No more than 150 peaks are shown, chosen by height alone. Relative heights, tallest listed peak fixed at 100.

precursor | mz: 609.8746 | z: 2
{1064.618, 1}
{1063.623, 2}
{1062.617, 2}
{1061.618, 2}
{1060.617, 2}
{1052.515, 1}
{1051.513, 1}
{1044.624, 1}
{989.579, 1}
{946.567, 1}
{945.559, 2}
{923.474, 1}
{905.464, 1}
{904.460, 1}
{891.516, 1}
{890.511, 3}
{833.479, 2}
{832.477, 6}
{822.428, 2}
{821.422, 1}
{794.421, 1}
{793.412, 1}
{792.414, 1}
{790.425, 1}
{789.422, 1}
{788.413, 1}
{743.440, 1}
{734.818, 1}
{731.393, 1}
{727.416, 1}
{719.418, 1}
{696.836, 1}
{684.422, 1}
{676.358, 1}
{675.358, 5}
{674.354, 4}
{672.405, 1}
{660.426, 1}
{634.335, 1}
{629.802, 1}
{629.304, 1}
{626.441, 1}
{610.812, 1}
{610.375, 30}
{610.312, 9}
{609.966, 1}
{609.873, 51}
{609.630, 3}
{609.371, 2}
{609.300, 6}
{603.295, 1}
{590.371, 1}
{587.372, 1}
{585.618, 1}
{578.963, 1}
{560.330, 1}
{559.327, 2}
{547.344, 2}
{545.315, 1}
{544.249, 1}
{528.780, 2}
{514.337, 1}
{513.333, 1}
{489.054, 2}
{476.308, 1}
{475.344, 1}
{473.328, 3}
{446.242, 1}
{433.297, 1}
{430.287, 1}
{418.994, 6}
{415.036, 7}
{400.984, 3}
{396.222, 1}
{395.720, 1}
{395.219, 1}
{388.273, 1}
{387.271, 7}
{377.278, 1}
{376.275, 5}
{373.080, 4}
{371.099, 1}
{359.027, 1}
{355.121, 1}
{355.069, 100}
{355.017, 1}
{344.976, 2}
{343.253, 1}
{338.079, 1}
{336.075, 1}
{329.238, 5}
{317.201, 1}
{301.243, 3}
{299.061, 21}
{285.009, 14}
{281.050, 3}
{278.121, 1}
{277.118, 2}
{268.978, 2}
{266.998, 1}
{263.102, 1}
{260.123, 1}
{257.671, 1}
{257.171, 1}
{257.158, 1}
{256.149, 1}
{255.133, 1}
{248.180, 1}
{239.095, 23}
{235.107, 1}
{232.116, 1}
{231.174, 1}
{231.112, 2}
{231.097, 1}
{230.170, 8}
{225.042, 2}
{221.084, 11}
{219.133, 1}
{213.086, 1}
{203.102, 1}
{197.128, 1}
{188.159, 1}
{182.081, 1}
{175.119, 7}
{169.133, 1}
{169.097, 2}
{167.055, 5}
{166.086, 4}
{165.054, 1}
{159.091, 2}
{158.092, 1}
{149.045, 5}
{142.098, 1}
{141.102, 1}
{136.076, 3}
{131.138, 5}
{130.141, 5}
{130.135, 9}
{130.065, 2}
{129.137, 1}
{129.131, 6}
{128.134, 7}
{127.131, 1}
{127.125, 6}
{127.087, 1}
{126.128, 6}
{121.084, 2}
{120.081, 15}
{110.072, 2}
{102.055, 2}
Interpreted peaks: 120.08 Imm-F | 121.08 Imm-F 13C | 126.13 reporter ion | 127.13 reporter ion | 127.13 reporter ion | 128.13 reporter ion | 129.13 reporter ion | 129.14 reporter ion | 130.14 reporter ion | 130.14 reporter ion | 131.14 reporter ion | 158.09 y1-NH3 | 175.12 y1 | 230.17 cleaved tag | 231.17 cleaved tag 13C | 257.16 y2-NH3 | 301.24 a1 | 329.24 b1 | 387.27 y3 | 388.27 y3 13C | 476.31 b2 | 547.34 b3 | 559.33 y5 | 560.33 y5 13C | 609.87 precursor++ | 610.38 precursor++ 13C | 660.43 b4 | 672.41 y6 | 743.44 y7 | 832.48 b6 | 833.48 b6 13C | 890.51 y8 | 891.52 y8 13C | 945.56 b7 | 946.57 b7 13C | 1044.62 b8
Matches:
  (tmt)-VFAIGDIVR [moderate]
Precursor neutral mass: 1217.735 Da

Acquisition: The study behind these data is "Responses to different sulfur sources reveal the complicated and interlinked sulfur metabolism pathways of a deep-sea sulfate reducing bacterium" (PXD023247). The sample is from Oceanidesulfovibrio marinus. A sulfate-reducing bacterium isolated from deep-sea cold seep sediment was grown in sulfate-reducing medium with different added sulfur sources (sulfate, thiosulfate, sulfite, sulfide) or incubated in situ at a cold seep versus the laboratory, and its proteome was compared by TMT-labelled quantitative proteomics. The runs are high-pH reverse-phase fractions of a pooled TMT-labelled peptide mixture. Enzymatic digestion was performed using trypsin. The fragmentation method was HCD, and the measurements were made on Q Exactive Plus.